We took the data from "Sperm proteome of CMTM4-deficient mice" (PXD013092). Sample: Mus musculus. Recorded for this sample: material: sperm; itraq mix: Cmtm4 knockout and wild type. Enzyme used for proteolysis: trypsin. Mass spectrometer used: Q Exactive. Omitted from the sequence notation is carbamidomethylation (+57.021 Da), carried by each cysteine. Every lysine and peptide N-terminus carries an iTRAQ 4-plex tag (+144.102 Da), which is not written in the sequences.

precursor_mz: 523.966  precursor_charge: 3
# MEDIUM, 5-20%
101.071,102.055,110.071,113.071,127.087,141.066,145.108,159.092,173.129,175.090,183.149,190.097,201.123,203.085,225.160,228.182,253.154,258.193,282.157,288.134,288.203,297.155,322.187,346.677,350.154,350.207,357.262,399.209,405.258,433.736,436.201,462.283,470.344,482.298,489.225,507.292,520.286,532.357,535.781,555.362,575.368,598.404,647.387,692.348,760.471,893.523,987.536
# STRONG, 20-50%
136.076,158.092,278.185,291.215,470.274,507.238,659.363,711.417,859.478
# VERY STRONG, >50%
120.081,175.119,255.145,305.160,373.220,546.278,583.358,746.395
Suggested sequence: LDPIQLSIFSHR 0.99
Mods: only the fixed ones | Molecular formula: C69[13C]3H116N19[15N]O19 | Calculated monoisotopic mass: 1568.8797 Da | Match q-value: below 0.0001 | Protein match: 5-oxoprolinase (Oplah, Q8K010) | Neutral mass: 1568.876 Da
Annotated peaks: 175.119 -> y1 | 399.209 -> y3 | 546.278 -> y4 | 659.363 -> y5 | 746.395 -> y6 | 859.478 -> y7 | 987.536 -> y8 | 258.193 -> b1 | 373.220 -> b2 | 470.274 -> b3 | 583.358 -> b4 | 711.417 -> b5 | 158.092 -> y1-NH3 | 893.523 -> b7-H2O | 555.362 -> a4 | 173.129 -> internal-LS-CO | 201.123 -> internal-LS | 101.071 -> imm(Q) | 110.071 -> imm(H) | 120.081 -> imm(F) | 145.108 -> intact tag